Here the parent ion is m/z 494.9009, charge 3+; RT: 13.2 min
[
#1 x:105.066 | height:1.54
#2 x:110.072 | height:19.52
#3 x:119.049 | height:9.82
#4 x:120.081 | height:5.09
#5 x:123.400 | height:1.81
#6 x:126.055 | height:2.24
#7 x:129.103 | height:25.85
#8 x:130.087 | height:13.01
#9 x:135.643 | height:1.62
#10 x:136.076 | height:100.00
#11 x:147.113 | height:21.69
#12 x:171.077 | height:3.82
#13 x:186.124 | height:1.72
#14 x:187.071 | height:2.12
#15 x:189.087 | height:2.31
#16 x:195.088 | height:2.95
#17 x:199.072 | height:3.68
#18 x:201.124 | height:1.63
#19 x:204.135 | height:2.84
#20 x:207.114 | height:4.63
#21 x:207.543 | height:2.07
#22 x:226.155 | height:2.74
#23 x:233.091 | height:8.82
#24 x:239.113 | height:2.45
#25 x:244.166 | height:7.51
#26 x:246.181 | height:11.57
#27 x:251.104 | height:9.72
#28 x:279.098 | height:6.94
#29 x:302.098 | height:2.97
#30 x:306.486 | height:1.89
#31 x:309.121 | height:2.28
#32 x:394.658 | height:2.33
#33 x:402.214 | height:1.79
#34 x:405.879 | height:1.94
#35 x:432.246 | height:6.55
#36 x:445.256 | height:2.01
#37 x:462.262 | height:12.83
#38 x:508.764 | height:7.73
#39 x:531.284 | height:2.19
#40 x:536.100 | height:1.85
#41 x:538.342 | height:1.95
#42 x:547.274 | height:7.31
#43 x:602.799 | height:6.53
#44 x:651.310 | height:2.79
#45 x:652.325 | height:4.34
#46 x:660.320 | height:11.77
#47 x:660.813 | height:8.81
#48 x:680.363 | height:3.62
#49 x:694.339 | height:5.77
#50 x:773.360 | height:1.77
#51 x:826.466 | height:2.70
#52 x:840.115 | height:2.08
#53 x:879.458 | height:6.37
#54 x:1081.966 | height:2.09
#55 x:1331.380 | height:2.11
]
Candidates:
1. YDSTHGKFN(deam)GEVK	99%
Molecular formula: C65H95N17O23
Precursor error: +1.5 ppm
Matched intensity: 72%
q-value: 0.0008
Observed mass: 1481.681 Da
Stretches of unproven order: S3-T4, G6-K7, G10-E11
Assigned peaks: {"immonium H": 110.072, "immonium F": 120.081, "y1-H2O": 129.103, "y1-NH3": 130.087, "immonium Y": 136.076, "y1": 147.113, "ST-H2O internal": 171.077, "GK internal": 186.124, "GE internal": 187.071, "ST internal": 189.087, "HG internal": 195.088, "TH internal": 239.113, "y2": 246.181, "a2": 251.104, "b2": 279.098, "N(deam)GE internal": 302.098, "y4": 432.246, "y9++": 508.764, "y5": 547.274, "y11++": 602.799, "y12-H2O++": 651.310, "y12++": 660.320, "y6": 694.339, "y8": 879.458}

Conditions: The sample was taken from Diaphorina citri. Digestion was done with trypsin. Instrument for these spectra: Q Exactive.